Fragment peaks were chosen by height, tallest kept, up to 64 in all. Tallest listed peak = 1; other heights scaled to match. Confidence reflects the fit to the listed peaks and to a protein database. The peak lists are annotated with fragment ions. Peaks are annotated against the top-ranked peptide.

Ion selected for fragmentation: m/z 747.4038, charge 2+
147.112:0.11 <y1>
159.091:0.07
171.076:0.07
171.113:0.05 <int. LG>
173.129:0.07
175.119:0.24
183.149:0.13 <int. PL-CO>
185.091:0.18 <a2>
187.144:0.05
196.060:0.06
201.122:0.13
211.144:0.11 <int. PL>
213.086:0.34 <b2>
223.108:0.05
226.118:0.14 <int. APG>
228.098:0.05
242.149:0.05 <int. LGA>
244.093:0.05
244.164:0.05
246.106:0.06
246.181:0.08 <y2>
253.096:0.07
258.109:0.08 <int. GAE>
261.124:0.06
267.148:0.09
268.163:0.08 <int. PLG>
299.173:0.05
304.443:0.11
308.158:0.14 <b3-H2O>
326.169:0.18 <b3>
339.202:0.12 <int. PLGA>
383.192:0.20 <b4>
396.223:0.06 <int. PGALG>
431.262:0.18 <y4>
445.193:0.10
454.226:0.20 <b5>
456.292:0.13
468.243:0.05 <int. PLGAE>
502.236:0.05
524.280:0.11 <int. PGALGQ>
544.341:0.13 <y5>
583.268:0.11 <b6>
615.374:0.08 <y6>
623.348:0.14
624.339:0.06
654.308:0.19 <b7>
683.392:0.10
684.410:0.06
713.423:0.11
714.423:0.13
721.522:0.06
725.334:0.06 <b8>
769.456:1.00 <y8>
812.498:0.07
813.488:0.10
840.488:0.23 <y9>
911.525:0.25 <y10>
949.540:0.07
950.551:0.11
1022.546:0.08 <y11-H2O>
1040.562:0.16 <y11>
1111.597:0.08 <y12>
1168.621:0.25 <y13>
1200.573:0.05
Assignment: DPLGAEAAPGALGQVK [almost certain, 99%]
Chemical formula: C65H108N18O22
Error: +3.0 ppm
Explained intensity: 66%
Bond coverage: 12 of 15
Species: Homo sapiens
Precursor neutral mass: 1492.793 Da
Order taken from the database: D1-P2, P9-G10, G13-Q14

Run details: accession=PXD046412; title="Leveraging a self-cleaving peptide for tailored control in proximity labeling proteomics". Material from Homo sapiens was analysed. Sample conditions: material: cells; extract: streptavidin pull-down of biotinylated proteins. The peptides result from digestion with trypsin. Acquisition instrument: Q Exactive HF. Multiply charged fragments may be listed at their singly charged m/z, since the data were charge-deconvoluted.